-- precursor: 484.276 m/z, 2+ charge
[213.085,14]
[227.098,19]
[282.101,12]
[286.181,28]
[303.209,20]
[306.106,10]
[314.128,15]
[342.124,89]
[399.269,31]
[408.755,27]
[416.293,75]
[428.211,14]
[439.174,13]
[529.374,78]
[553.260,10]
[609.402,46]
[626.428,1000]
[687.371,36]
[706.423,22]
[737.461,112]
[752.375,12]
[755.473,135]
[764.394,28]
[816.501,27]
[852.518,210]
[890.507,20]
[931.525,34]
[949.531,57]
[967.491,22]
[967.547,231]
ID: DPEPIIKR (50%) or DPEPILKR (50%)
Measured neutral mass: 966.537 Da
Fragment matches, taking the likeliest candidate:
m/z 303.209: y2 +KR
m/z 416.293: y3 +I
m/z 529.374: y4 +I
m/z 626.428: y5 +P
m/z 755.473: y6 +E
m/z 852.518: y7 +P
m/z 213.085: b2 +DP
m/z 342.124: b3 +E
m/z 439.174: b4 +P
m/z 286.181: y2-NH3
m/z 399.269: y3-NH3
m/z 609.402: y5-NH3
m/z 737.461: y6-H2O
m/z 314.128: a3
m/z 967.547: prec
m/z 227.098: PE internal

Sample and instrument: Proteins were digested with trypsin.